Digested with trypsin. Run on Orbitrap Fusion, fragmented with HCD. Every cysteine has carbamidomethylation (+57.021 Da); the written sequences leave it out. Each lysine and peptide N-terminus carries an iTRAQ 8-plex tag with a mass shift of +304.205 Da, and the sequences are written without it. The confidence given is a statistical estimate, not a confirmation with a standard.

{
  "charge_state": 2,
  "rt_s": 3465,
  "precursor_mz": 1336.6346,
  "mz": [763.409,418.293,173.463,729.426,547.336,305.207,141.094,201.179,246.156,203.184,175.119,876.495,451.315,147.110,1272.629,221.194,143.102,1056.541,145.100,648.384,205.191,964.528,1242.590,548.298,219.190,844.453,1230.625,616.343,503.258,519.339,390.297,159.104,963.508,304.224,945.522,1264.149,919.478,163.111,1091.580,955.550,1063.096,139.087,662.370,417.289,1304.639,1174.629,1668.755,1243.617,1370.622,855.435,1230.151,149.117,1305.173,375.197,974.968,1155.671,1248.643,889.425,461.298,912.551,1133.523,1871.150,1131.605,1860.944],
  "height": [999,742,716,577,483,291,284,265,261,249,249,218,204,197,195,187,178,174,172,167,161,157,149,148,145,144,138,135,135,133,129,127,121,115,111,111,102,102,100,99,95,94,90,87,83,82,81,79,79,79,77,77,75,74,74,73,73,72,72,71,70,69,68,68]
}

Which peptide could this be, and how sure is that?
LETDISQM[+15.9949]QGEM[+15.9949]EDILQEAR
Estimated probability: 99%

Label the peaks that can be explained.
763.409 = b4+; 418.293 = b1+; 729.426 = y6+; 547.336 = b2+; 246.156 = y2+; 175.119 = y1+; 876.495 = b5+; 648.384 = b3+; 1242.590 = y11-CH4SO+; 844.453 = y7+; 616.343 = y5+; 503.258 = y4+; 519.339 = a2+; 390.297 = a1+; 945.522 = b6-H2O+; 1091.580 = b7+; 1304.639 = p-CH4SO++; 1174.629 = b8-CH4SO+; 375.197 = y3+

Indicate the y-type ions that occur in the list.
y1, y2, y3, y4, y5, y6 and y7.

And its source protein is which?
Myosin-2 (MYH2, Q9TV63), residues 1734 to 1753; it is shared, with other genes numbering 2.

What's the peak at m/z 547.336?
m/z 547.336 is assigned as b2+, that is, the first 2 residues (LE), charge 1+.

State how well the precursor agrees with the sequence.
The mass error is -2.9 ppm, as the calculated m/z is 1336.6385.